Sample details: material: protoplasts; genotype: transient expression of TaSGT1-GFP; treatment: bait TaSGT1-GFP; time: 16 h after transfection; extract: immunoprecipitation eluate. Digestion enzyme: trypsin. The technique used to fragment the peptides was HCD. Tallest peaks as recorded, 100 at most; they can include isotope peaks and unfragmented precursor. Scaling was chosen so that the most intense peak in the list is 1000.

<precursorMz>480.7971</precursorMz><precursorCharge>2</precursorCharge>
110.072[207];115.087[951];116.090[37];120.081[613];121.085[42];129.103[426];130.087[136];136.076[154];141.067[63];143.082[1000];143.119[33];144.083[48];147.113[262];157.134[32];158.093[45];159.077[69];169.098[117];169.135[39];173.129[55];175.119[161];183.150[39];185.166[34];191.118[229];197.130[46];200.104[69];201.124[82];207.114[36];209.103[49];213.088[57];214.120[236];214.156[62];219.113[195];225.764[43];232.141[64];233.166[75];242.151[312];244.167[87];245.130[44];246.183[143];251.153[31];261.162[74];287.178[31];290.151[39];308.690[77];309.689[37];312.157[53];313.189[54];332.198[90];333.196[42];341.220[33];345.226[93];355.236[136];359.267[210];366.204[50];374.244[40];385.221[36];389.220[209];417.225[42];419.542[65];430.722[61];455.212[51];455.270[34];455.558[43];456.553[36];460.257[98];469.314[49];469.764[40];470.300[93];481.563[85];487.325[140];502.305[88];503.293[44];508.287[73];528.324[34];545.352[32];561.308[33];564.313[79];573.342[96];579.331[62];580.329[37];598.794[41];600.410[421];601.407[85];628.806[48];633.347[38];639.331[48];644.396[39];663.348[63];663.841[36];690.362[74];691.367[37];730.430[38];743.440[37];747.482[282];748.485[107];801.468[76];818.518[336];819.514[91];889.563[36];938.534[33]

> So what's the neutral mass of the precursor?
959.580 Da, the result of (m/z minus 1.00728) times 2.

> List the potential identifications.
AAAFLQLVK (prob. 99%)

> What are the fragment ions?
115.087 a2, 116.090 a2 13C, 120.081 immonium F, 121.085 immonium F 13C, 129.103 y1-18, 130.087 y1-17, 143.082 b2, 147.113 y1, 191.118 int. AF-28, 214.120 b3, 214.156 int. LQ-28, 219.113 int. AF, 233.166 int. FL-28, 242.151 int. LQ, 244.167 y4^2+, 246.183 y2, 261.162 int. FL, 290.151 int. AAF, 332.198 int. AFL, 341.220 int. QLV, 355.236 int. LQL, 359.267 y3, 374.244 y6^2+, 389.220 int. FLQ, 460.257 int. AFLQ, 469.314 y4-18, 470.300 y4-17, 487.325 y4, 502.305 int. FLQL, 600.410 y5, 747.482 y6, 748.485 y6 13C, 818.518 y7, 819.514 y7 13C, 889.563 y8